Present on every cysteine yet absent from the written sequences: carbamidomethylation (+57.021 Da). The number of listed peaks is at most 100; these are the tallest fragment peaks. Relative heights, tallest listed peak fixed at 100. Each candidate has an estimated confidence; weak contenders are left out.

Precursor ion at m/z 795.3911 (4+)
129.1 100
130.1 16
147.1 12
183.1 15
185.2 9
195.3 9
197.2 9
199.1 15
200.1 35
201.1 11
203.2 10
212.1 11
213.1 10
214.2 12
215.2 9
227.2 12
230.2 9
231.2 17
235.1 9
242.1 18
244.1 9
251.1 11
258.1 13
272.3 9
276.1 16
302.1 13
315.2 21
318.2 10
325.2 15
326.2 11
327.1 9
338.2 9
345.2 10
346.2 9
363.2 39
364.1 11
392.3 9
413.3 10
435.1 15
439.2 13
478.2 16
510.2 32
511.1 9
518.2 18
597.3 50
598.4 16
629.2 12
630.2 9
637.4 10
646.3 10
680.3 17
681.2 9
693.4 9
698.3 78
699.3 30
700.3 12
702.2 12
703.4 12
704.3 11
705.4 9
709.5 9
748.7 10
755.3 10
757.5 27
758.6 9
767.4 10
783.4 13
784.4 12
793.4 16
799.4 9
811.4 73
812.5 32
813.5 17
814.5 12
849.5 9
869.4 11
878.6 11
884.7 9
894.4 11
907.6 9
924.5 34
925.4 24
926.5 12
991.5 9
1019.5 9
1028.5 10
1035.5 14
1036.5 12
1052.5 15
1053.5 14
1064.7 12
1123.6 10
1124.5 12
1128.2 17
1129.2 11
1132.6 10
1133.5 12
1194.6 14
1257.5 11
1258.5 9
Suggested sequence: AKDYPAHTEEDKQIQTEAAQLLTSFSEK - secure, 99%
Mods: none
Elemental formula: C138H216N36O50
Calculated monoisotopic mass: 3177.5466 Da
Mass error: -3.6 ppm
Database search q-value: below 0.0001
Protein's organism: Homo sapiens
Neutral mass: 3177.535 Da
Interpreted peaks: 129.1 (y1-H2O), 147.1 (y1), 183.1 (b2-NH3), 200.1 (b2), 258.1 (y2-H2O), 276.1 (y2), 315.2 (b3), 363.2 (y3), 364.1 (y3+i), 392.3 (b7^2), 478.2 (b4), 510.2 (y4), 511.1 (y4+i), 597.3 (y5), 598.4 (y5+i), 629.2 (b11^2 or b6-NH3), 646.3 (b6), 693.4 (b12^2), 698.3 (y6), 699.3 (y6+i), 755.3 (a7), 757.5 (b13^2), 783.4 (b7), 793.4 (y7-H2O), 811.4 (y7), 812.5 (y7+i), 924.5 (y8), 925.4 (y8+i), 1019.5 (y18^2 or b18-H2O^2), 1028.5 (b18^2), 1035.5 (y9-NH3), 1052.5 (y9), 1123.6 (y10), 1128.2 (b20^2), 1194.6 (y11), 1257.5 (b11), 1258.5 (b11+i)

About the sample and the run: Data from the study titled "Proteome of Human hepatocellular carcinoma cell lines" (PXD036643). The analysed material came from Homo sapiens. Cleavage enzyme: trypsin. Spectra were acquired by HCD fragmentation; the instrument was Q Exactive HF. Low-resolution MS/MS; allow 0.5 m/z on fragment masses.